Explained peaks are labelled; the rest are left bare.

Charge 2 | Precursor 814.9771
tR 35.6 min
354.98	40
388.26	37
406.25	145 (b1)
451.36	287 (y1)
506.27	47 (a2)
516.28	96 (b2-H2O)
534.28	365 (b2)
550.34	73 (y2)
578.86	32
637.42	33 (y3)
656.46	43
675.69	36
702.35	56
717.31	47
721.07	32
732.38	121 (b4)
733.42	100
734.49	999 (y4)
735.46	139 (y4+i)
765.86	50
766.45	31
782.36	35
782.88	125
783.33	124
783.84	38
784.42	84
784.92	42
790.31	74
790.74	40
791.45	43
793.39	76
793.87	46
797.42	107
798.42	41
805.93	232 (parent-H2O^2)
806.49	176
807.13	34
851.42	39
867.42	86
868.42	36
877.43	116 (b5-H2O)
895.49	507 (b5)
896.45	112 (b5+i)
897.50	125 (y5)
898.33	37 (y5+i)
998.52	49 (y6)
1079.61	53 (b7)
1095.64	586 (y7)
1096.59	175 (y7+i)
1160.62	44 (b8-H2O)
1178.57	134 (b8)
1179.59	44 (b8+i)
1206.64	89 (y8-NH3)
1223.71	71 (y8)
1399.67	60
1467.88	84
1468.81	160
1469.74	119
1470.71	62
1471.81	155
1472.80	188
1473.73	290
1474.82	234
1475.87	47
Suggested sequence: (+304.21)-TQPTYPSVK(+304.21)
ID confidence: 99%
Close rivals: -
Mods: a TMTpro tag on the N-terminus and a TMTpro tag on K9
Theoretical neutral mass: 1627.9431 Da
Backbone bonds with an ion: 8 of 8
From protein: NF-kappa-B-repressing factor (NKRF, O15226)
Protein's organism: Homo sapiens
Observed mass: 1627.940 Da

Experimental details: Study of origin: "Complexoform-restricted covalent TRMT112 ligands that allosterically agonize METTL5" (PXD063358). Sample source (organism): Homo sapiens. Experimental condition: strain: Ramos; material: cells; extract: streptavidin enrichment of probe-labelled proteins (protein-directed ABPP); method: TMT multiplex, MS3, Orbitrap; multiplexed conditions: DMSO or competitors FWG-1A, FWG-1B, FWG-2A, FWG-2B (50 µM, 3 h) followed by alkyne probes FWG-3A, FWG-3B, FWG-4A, FWG-4B (10 µM, 1 h); fraction: 08. Proteolysis: trypsin. Fragmentation was done with CID. Expect fragment mass errors of up to 0.5 m/z.